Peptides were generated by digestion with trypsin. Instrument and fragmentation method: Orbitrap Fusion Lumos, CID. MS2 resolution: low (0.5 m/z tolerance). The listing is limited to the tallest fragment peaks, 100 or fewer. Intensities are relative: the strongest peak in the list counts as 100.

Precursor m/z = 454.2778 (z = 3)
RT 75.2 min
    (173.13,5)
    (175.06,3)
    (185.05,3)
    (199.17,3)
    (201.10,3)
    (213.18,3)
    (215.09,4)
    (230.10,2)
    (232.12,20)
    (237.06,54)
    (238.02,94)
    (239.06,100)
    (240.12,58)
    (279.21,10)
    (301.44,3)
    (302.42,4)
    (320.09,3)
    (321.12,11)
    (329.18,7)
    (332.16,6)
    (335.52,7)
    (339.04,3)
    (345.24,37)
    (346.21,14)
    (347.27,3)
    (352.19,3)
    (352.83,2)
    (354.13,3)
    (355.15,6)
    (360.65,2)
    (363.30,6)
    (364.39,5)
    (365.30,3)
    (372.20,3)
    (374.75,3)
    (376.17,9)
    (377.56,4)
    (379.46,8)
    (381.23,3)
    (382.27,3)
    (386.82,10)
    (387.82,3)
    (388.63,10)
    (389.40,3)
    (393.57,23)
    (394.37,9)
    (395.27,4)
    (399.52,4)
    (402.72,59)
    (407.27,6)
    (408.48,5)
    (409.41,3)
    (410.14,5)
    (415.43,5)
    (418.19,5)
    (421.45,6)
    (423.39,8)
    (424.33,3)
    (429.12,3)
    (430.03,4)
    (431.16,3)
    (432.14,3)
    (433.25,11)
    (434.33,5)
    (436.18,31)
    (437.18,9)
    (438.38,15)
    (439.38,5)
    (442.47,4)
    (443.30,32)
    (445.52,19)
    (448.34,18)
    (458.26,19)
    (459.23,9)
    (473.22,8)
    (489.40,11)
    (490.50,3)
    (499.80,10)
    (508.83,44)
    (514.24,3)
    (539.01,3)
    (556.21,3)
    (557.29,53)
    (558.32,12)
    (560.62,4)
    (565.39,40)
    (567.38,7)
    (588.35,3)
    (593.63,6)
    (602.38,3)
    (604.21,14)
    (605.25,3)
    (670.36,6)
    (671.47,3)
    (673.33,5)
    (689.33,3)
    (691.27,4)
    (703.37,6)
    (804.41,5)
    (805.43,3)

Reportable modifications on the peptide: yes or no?
The answer is yes: a TMT 6/10/11-plex tag on K2.

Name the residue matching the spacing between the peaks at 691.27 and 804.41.
It works out to 113.14, which fits leucine or isoleucine (L/I) (residue mass 113.08).

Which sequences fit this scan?
1) MK[+229.1629]DSLVLLGR [0.99]

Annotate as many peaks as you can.
175.06 [y1], 232.12 [y2], 345.24 [y3], 458.26 [y4], 557.29 [y5], 279.21 [y5²⁺], 670.36 [y6], 379.46 [y7²⁺], 489.40 [b2], 604.21 [b3], 691.27 [b4], 804.41 [b5], 402.72 [b5²⁺], 508.83 [b7²⁺], 565.39 [b8²⁺], 673.33 [b4-H2O], 443.30 [b6-H2O²⁺], 499.80 [b7-H2O²⁺], 448.34 [prec-H2O³⁺], 490.50 [b2 iso1], 558.32 [y5 iso1], 605.25 [b3 iso1], 671.47 [y6 iso1]

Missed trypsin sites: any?
1 left uncut: after K2.

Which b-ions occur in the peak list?
b2, b3, b4, b5, b7 and b8.